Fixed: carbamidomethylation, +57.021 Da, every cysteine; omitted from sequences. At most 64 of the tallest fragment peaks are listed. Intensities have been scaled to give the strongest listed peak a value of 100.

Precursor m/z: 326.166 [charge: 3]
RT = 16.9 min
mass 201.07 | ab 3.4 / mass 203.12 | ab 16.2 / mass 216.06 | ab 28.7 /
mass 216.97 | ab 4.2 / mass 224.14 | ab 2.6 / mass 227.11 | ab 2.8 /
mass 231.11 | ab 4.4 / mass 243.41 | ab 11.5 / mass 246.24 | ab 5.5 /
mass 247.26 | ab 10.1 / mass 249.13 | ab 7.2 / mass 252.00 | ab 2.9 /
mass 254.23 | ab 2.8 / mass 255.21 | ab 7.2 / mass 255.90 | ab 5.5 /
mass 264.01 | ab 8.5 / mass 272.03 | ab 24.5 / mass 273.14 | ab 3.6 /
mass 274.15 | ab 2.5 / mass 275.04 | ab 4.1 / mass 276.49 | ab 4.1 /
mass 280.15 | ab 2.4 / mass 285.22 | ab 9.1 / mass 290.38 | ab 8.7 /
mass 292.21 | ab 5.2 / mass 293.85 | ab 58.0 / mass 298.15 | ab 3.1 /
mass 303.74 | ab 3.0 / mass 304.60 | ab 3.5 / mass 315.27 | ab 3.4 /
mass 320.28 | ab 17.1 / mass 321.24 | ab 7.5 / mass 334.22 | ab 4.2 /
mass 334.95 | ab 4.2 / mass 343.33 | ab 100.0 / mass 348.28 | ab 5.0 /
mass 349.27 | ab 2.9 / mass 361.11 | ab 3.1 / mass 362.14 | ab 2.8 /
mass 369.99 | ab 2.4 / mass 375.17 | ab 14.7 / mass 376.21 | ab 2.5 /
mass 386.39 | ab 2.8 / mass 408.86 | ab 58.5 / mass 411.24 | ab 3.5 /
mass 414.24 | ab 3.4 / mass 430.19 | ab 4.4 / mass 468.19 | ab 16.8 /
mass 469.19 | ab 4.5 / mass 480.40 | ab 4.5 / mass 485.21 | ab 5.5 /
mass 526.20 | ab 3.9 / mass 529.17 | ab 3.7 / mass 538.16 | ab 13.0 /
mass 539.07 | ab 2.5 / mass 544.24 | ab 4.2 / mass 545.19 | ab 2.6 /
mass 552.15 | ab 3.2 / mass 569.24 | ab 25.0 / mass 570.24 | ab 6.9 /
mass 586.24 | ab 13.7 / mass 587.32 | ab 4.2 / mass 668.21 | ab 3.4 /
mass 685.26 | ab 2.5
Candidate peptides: {"CMVTGRPR": "secure, 99%"}
Chemical formula: C38H69N15O11S2 | Intensity explained: 58% | Backbone bonds with an ion: 5 of 7 | Source protein: Small ribosomal subunit protein uS14A (rpsN2, O31587) | Protein's organism: Bacillus subtilis | Order taken from the database: G5-R6, P7-R8
Assignments:
m/z 343.33: y6²⁺
m/z 408.86: y7²⁺
m/z 293.85: y5²⁺
m/z 569.24: y5-NH3
m/z 272.03: y2
m/z 320.28: prec-H2O³⁺
m/z 468.19: y4-NH3
m/z 586.24: y5
m/z 243.41: y4²⁺
m/z 264.01: a2
m/z 570.24: y5-NH3 iso1
m/z 485.21: y4
m/z 469.19: y4-NH3 iso1
m/z 587.32: y5 iso1
m/z 685.26: y6

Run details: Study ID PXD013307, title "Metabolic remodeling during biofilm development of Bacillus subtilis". Organism of origin: Bacillus subtilis subsp. subtilis NCIB 3610 = ATCC 6051 = DSM 10. Sample conditions: strain: NCIB 3610; material: pellicle biofilm cells; time: 32 h. Peptides were produced with trypsin as the protease. Precursor fragmentation: HCD. Fragments were measured at unit resolution, so match them within 0.5 m/z.